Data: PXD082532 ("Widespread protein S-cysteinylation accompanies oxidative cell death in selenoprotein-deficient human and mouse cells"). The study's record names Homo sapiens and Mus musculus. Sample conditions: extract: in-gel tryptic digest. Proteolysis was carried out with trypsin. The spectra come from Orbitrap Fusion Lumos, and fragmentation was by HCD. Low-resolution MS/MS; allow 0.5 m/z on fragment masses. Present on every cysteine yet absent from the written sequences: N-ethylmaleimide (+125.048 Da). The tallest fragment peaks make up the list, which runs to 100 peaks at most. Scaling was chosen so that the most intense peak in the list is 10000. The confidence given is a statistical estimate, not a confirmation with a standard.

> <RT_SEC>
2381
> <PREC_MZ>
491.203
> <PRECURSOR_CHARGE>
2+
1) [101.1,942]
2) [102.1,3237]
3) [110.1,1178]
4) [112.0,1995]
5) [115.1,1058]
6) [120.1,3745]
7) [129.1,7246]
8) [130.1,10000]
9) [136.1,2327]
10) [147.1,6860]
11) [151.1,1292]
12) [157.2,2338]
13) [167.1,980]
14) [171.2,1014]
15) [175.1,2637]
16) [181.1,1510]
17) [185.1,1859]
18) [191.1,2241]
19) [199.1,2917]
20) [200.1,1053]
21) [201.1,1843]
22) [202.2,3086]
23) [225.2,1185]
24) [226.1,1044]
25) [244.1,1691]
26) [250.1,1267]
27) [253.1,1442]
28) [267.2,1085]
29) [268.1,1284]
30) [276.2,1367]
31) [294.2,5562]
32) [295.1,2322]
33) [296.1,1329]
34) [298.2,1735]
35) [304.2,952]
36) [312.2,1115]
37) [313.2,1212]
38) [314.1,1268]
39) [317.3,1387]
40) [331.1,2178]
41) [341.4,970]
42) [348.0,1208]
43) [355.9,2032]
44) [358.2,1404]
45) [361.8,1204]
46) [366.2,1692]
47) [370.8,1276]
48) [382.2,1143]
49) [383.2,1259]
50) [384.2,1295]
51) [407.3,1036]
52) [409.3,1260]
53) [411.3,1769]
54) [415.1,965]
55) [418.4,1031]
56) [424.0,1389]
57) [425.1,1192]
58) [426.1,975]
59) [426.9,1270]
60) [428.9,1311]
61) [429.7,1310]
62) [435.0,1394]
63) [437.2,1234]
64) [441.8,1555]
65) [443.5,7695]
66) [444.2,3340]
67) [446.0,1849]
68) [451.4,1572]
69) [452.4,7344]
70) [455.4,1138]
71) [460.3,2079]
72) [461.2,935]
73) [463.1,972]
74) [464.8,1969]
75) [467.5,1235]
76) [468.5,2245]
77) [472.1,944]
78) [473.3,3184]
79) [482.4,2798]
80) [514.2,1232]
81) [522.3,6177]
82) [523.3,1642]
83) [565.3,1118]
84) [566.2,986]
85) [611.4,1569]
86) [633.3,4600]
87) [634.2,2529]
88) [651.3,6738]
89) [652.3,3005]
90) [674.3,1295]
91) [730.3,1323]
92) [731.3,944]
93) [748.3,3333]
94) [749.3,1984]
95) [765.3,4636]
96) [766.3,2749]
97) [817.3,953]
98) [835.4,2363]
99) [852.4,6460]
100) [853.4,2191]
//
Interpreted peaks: 147.1 -> y1, 294.2 -> y2, 522.3 -> y3, 651.3 -> y4, 765.3 -> y5, 852.4 -> y6, 130.1 -> b1, 331.1 -> b3, 460.3 -> b4, 835.4 -> b6, 129.1 -> y1-H2O, 276.2 -> y2-H2O, 199.1 -> b2-H2O, 313.2 -> b3-H2O, 314.1 -> b3-NH3, 817.3 -> b6-H2O, 102.1 -> a1, 482.4 -> p-H2O^2+, 120.1 -> imm(F), 523.3 -> y3 13C, 652.3 -> y4 13C, 766.3 -> y5 13C, 853.4 -> y6 13C
Candidates:
1. (ac)-SSNECFK [very strong]
PTMs: acetylation on the N-terminus
Elemental formula: C41H60N10O16S
Explained intensity: 40%
Cleavages seen: 6 of 6
Residues whose order the peaks leave open: none